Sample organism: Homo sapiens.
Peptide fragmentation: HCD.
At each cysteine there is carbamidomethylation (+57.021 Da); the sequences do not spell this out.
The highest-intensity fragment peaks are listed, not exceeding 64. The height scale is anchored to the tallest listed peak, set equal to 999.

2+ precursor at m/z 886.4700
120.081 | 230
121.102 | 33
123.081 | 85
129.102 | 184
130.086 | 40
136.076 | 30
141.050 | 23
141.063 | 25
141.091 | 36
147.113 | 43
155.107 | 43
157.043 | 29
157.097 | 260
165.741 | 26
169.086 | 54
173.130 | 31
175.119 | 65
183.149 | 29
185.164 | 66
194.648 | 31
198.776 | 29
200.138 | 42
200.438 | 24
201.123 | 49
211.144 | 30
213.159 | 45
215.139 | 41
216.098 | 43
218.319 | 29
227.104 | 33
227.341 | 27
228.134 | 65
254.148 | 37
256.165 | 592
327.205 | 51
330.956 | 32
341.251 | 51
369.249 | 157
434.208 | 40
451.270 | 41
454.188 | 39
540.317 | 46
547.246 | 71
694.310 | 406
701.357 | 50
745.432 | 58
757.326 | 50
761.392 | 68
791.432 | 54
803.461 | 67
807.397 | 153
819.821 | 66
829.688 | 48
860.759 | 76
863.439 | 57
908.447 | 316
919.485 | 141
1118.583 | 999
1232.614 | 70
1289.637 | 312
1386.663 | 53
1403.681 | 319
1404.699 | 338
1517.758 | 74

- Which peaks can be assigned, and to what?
  y4 (547.246); y5 +F (694.310); y6 +I (807.397); y7 +T (908.447); y9 +PI (1118.583); y10 +N (1232.614); y11 +G (1289.637); y12 +N (1403.681); b1 +[+43.0058]-L (157.097); b2 +V (256.165); b3 +I (369.249); b5 +NG (540.317); y12-NH3 (1386.663); a1 (129.102); a3 (341.251); internal PI-CO (183.149); internal VI-CO (185.164); internal IN-CO (200.138); internal PI (211.144); internal VI (213.159); internal IT (215.139); internal IN (228.134); internal VIN (327.205); Imm-F (120.081)

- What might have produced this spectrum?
  [+43.0058]-LVINGNPITIFQERD 99%

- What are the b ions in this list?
  b1, b2, b3 and b5.

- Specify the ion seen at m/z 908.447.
  mz=908.447; ion=y7; description=the last 7 residues (TIFQERD), charge 1+

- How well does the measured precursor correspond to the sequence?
  The theoretical value, m/z 886.4705, yields a relative error of -0.6 ppm.